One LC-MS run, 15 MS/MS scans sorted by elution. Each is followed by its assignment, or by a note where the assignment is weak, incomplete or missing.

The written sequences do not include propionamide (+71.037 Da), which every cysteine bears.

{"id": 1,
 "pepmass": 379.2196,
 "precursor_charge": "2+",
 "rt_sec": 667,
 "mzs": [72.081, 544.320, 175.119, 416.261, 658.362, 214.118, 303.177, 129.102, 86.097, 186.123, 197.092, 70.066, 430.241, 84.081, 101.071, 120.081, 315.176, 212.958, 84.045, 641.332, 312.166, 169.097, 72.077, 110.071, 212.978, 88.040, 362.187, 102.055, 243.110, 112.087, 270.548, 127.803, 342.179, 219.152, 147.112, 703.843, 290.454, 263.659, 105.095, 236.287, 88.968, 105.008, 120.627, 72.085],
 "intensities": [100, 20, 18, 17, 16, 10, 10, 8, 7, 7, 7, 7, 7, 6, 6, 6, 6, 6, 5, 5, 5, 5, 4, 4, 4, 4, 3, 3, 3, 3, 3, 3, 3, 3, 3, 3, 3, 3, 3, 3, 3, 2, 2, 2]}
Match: VNGALGAR (40%) or VGNALGAR (20%)
The order of two neighbouring residues is in doubt.
Fragment ions for the first candidate: 72.081 (immonium V), 86.097 (immonium L/I), 112.087 (immonium R-NH3), 175.119 (y1+), 186.123 (a2+), 197.092 (b2-NH3+), 214.118 (b2+), 243.110 (internal NGA), 303.177 (y3+), 342.179 (b4+), 416.261 (y4+), 544.320 (y6+), 641.332 (y7-NH3+), 658.362 (y7+)

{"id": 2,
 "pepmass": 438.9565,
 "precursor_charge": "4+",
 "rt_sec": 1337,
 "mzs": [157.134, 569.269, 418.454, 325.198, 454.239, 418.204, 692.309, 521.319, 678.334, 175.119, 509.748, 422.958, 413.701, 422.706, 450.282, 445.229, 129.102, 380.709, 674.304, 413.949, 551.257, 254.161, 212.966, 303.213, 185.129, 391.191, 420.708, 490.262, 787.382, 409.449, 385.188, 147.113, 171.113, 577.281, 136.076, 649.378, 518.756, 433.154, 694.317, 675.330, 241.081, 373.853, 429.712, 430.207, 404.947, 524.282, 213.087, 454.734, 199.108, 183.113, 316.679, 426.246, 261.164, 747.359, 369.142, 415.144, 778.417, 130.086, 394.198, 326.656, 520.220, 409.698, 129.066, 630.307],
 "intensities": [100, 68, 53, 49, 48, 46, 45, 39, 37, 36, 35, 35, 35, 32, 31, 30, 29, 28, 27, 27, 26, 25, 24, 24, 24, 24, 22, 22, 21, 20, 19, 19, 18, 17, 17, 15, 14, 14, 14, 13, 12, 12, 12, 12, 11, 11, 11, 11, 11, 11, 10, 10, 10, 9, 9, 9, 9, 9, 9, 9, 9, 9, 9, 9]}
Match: unidentified
Seems to contain ions of: RPAEDM[+15.9949]EEEQAFKR, 4+, precursor 438.71. Ions: 175.119 (y1+), 254.161 (b2+), 303.213 (y2+), 325.198 (b3+), 450.282 (y3+), 454.239 (b4+), 521.319 (y4+), 569.269 (b5+), 649.378 (y5+), 778.417 (y6+)

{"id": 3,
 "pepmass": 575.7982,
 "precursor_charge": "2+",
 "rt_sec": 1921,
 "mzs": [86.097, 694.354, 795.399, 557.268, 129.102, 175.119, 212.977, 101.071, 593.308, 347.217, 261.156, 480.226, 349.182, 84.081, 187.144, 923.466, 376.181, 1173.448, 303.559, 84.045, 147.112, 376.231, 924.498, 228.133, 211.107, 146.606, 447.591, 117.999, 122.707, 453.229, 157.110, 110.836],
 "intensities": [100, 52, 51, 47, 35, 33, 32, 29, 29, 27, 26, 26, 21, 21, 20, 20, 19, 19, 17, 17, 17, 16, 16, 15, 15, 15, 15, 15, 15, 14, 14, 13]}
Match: no peptide assigned

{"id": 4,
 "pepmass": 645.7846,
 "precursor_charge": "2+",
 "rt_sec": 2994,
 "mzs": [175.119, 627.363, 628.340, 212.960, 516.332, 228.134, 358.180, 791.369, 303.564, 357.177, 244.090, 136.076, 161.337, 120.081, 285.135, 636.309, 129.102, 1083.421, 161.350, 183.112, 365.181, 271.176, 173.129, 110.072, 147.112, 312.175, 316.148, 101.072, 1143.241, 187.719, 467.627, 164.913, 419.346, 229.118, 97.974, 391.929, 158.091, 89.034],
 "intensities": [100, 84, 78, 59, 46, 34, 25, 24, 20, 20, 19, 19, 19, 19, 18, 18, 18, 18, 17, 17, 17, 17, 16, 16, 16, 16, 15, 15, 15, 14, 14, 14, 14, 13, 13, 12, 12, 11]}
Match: unknown

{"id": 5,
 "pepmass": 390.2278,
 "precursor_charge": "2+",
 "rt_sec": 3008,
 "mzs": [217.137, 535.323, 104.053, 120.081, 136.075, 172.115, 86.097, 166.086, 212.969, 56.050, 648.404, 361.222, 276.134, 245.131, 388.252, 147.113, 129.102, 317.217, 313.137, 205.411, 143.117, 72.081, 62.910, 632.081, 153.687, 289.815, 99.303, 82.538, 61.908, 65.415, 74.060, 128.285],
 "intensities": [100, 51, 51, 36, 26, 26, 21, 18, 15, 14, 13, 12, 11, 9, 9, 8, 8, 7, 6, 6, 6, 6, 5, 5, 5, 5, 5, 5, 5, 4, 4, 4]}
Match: MIFAGIK (80%)
Fragment ions: 86.097 (immonium L/I), 104.053 (immonium M), 120.081 (immonium F), 129.102 (y1-H2O+), 147.113 (y1+), 217.137 (a2+), 245.131 (b2+), 276.134 (internal FAG), 317.217 (y3+), 388.252 (y4+), 535.323 (y5+), 648.404 (y6+)

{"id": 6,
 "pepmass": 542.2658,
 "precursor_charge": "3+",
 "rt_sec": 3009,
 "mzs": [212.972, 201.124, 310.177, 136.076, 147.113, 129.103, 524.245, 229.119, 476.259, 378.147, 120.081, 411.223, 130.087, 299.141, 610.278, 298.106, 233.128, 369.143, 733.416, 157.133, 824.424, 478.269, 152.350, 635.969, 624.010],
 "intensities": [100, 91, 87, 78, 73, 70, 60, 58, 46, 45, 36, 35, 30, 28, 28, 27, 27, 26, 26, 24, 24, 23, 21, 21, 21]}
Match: unidentified

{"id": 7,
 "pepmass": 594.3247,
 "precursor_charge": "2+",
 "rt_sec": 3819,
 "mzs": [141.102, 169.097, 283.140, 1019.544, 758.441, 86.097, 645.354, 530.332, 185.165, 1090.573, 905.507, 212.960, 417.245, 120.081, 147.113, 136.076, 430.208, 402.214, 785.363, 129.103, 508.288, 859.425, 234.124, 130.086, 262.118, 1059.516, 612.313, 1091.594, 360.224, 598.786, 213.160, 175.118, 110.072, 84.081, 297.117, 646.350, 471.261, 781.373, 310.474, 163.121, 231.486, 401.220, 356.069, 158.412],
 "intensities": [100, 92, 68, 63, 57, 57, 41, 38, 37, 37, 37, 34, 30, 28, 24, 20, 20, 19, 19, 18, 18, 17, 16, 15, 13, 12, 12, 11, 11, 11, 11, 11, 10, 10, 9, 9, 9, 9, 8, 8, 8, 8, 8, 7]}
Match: unknown

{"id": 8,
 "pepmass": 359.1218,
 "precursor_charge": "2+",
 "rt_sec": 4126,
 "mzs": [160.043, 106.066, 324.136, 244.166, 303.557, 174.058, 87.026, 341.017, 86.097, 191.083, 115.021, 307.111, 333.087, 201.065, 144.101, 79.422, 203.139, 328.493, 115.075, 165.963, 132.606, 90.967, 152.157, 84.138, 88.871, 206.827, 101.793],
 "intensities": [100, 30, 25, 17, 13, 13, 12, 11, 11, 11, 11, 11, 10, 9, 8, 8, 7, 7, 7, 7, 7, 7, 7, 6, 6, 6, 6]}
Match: unassigned

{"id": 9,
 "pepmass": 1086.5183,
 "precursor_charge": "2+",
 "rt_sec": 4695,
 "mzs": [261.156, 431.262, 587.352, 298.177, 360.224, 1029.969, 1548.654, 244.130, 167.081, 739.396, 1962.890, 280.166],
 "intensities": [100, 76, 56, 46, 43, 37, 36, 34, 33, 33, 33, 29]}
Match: IFCAFCVYM[+15.9949]CVFRVNK (50%)
Fragment ions: 244.130 (y2-NH3+), 261.156 (b2+), 360.224 (y3+), 1029.969 (y15++)

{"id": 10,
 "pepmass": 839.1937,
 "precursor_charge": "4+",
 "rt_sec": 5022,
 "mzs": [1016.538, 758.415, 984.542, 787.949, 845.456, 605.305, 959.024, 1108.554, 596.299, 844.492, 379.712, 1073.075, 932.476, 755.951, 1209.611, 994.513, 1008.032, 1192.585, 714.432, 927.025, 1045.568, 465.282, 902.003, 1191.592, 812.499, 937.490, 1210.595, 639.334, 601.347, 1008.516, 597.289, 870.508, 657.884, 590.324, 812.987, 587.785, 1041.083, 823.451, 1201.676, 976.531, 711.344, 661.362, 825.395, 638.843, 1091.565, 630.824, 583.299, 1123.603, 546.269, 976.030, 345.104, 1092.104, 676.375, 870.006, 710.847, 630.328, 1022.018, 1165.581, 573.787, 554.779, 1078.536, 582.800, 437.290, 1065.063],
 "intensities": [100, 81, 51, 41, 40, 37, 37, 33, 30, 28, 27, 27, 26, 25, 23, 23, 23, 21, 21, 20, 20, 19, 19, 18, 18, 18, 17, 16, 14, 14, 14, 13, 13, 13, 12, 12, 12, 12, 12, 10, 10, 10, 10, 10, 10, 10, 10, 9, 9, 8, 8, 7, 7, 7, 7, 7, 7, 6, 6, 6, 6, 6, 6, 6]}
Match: unidentified

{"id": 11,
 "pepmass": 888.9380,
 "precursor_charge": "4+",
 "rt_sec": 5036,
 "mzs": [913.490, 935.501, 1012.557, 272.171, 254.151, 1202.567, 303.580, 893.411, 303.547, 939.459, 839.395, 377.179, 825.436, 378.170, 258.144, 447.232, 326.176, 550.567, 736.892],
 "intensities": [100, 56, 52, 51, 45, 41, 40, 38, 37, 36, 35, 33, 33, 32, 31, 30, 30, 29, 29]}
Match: no peptide assigned

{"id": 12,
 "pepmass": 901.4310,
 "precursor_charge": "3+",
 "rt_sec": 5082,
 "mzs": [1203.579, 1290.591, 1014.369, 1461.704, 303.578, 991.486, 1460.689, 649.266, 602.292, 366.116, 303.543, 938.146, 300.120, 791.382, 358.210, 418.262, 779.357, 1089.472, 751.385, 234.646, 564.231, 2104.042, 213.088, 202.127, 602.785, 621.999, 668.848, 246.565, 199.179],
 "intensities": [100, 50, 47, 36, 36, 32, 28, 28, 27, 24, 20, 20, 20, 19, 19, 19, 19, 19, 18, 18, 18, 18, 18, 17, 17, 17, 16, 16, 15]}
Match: no reliable match

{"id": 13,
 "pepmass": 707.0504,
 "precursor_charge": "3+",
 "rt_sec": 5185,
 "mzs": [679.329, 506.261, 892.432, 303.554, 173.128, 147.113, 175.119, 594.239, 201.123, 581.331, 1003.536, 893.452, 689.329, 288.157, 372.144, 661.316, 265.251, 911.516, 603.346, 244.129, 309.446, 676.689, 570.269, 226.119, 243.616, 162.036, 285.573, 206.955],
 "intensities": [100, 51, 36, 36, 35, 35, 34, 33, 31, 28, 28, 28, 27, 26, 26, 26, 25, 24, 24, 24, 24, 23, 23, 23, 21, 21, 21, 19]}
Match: unidentified

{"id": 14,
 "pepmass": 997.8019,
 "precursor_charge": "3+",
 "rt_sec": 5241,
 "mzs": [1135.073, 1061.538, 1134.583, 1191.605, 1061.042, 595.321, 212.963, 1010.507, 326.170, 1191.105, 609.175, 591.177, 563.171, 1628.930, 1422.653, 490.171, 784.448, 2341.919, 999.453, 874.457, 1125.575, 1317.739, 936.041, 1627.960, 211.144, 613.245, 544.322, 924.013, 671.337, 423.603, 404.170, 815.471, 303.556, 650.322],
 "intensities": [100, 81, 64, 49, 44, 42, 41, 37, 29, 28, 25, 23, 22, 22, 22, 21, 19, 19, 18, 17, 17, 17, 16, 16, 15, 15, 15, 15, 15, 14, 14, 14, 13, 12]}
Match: not identified

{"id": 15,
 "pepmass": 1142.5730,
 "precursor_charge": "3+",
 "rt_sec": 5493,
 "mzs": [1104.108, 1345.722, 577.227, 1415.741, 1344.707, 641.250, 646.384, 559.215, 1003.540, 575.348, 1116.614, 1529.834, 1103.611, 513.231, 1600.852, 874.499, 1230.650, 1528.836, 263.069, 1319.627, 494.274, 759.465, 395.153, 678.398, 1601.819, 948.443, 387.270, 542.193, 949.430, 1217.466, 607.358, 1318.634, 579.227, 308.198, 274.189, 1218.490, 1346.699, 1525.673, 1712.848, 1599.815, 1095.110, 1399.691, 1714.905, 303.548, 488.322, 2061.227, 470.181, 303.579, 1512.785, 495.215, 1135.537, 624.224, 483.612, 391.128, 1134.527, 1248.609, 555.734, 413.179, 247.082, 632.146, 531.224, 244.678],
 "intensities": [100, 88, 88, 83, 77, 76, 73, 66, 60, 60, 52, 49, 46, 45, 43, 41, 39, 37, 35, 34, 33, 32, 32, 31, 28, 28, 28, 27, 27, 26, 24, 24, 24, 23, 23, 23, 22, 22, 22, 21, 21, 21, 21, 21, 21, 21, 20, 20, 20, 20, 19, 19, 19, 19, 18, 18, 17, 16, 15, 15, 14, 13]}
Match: none found

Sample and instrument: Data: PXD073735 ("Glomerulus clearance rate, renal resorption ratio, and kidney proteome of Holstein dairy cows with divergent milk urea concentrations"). Biological source: Bos taurus. Sample conditions: strain: German Holstein; material: kidney cortex and medulla; medium: total mixed ration, 15% crude protein. The peptides come from proteins digested with trypsin. Instrument = Q Exactive HF.